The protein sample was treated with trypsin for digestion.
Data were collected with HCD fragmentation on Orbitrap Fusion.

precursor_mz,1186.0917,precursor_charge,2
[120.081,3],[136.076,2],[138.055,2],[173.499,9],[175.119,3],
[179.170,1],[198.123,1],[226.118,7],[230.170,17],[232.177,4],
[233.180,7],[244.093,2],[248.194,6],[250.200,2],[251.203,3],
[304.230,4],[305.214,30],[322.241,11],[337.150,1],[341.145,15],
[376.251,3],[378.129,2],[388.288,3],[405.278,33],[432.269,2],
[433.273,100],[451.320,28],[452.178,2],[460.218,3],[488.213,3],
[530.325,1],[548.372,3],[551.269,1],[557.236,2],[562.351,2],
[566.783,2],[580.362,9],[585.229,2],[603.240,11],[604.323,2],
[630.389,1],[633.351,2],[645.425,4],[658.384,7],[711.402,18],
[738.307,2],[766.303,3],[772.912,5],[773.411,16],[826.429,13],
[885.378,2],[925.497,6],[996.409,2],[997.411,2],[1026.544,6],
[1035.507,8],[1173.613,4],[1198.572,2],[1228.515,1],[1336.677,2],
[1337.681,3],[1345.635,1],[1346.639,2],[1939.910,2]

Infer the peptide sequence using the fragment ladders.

The precursor, m/z 1186.0917 with charge state 2+, has neutral mass 2370.169 Da.

y-ion ladder, read starting at the C-terminus, from H2O plus a proton (19.018):
y1 451.320: +432.302 = K(+304.21)
y2 580.362: +129.042 = E
y3 711.402: +131.040 = M
y4 826.429: +115.027 = D
y5 925.497: +99.068 = V
y6 1026.544: +101.047 = T
y7 1173.613: +147.069 = F
y8 1336.677: +163.064 = Y
The whole peptide (MH+) lies 1034.50 above the last y ion, matching residues not identified by this step

Series: b; read from: N-terminus; start: a proton (1.007):
b1 433.273: +432.266 = Q with the terminal +304.21
b2 530.325: +97.052 = P
b3 658.384: +128.059 = Q
b4 773.411: +115.027 = D
b6 1035.507: +262.096 = a gap (could be D + F, or M + M, in either order)
b7 1198.572: +163.065 = Y
b8 1345.635: +147.063 = F

What the steps support is [TMTpro]-QPQD(262.096 Da)YFTVDMEK[TMTpro]; they leave the rest open.

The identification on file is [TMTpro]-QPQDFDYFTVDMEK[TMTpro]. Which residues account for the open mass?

FD weighs 262.095, for the gap of 262.096.
Whole peptide: calculated 2370.170 Da, measured 2370.169.

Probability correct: 0.99
Annotated peaks: y1 +K[TMTpro] at 451.320; y2 +E at 580.362; y3 +M at 711.402; y4 +D at 826.429; y5 +V at 925.497; y6 +T at 1026.544; y7 +F at 1173.613; y8 +Y at 1336.677; b1 +[TMTpro]-Q at 433.273; b2 +P at 530.325; b3 +Q at 658.384; b4 +D at 773.411; b6 +FD at 1035.507; b7 +Y at 1198.572; b8 +F at 1345.635; y2-18 at 562.351; a1 at 405.278; a3 at 630.389; PQ-28 internal at 198.123; PQ internal at 226.118; QD internal at 244.093; PQD internal at 341.145; DFD internal at 378.129; PQDF internal at 488.213; PQDFD internal at 603.240; PQDFDY internal at 766.303; F immonium at 120.081; Y immonium at 136.076; whole tag at 305.214; y8 13C at 1337.681